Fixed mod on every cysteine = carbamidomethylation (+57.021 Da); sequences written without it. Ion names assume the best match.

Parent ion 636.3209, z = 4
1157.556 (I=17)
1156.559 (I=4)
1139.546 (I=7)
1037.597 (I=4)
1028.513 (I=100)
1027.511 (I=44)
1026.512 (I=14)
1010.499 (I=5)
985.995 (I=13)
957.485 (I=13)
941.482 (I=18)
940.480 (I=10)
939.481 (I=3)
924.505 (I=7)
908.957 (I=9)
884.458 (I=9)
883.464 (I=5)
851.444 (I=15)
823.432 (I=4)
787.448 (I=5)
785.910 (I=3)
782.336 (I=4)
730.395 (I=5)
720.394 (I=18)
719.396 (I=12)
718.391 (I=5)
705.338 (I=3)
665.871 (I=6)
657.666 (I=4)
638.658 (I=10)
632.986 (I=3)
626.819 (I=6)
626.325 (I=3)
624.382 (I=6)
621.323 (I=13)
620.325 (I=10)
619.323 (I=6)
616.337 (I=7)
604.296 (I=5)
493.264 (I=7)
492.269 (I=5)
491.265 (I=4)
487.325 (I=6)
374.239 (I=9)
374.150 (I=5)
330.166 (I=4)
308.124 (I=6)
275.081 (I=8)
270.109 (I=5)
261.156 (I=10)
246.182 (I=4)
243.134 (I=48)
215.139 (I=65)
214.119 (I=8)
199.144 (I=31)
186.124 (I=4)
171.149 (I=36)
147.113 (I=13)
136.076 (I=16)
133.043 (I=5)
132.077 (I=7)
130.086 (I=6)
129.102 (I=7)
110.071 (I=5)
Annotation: 147.113 -> y1, 261.156 -> y3, 374.239 -> y4, 487.325 -> y5, 624.382 -> y6, 787.448 -> y7, 924.505 -> y8, 1037.597 -> y9, 616.337 -> y11++, 665.871 -> y12++, 730.395 -> y13++, 851.444 -> y16++, 908.957 -> y17++, 957.485 -> y18++, 638.658 -> y18+++, 985.995 -> y19++, 657.666 -> y19+++, 199.144 -> b2, 129.102 -> y1-H2O, 130.086 -> y1-NH3, 186.124 -> y2-H2O, 785.910 -> y14-NH3++, 171.149 -> a2, 270.109 -> internal-GPD, 374.150 -> internal-VNC, 110.071 -> immonium H, 133.043 -> immonium C(cam), 136.076 -> immonium Y
Proposed sequence: VVVNCGPDGGQEVGHLHYHLIGGK
ID confidence: near certain, 99%
Calculated monoisotopic mass: 2541.2547 Da
Precursor error: -0.1 ppm
Source protein: HIT domain-containing protein (GQ588_03280, A0A857DG03)
Protein positions: 84-107
Taxon: Dehalobacter restrictus
Stretches of unproven order: V3-C5, G9-Q11, G14-H15

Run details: The sample material stems from Dehalobacter restrictus. The peptides come from proteins digested with trypsin. Instrument = Orbitrap Exploris 480; fragmentation = HCD.